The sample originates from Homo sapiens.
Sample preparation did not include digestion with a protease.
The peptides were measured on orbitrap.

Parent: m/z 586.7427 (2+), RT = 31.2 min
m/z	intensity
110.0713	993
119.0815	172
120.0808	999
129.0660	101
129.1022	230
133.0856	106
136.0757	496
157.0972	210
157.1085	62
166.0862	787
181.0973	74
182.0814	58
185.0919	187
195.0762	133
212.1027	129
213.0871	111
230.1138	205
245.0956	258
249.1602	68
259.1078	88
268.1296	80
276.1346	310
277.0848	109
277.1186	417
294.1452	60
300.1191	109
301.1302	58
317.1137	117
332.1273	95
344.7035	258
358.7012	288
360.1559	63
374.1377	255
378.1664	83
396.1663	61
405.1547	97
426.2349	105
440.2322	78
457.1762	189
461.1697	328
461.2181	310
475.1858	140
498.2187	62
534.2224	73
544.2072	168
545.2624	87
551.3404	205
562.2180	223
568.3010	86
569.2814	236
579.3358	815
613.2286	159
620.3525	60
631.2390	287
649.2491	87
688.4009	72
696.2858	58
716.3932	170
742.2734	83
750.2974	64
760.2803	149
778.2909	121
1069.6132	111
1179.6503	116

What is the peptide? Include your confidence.
#1 SPM[Oxidation]ETSETQF - 99%

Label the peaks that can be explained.
120.08: imm. F, 166.09: y1, 277.12: y2-NH3, 461.17: b4, 276.13: y2-H2O, 631.24: b6-H2O, 374.14: internal PM[Oxidation]E, 562.22: b5, 157.10: a2, 185.09: b2, 544.21: b5-H2O, 760.28: b7-H2O, 475.19: internal PM[Oxidation]ET, 778.29: b7, 332.13: b3, 649.25: b6, 378.17: y3-NH3, 268.13: b3-CH4SO, 534.22: a5, 750.30: a7, 498.22: b5-CH4SO, 294.15: y2

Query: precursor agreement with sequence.
The mass error is +0.4 ppm, as the calculated m/z is 586.7424.

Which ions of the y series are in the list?
y1 and y2.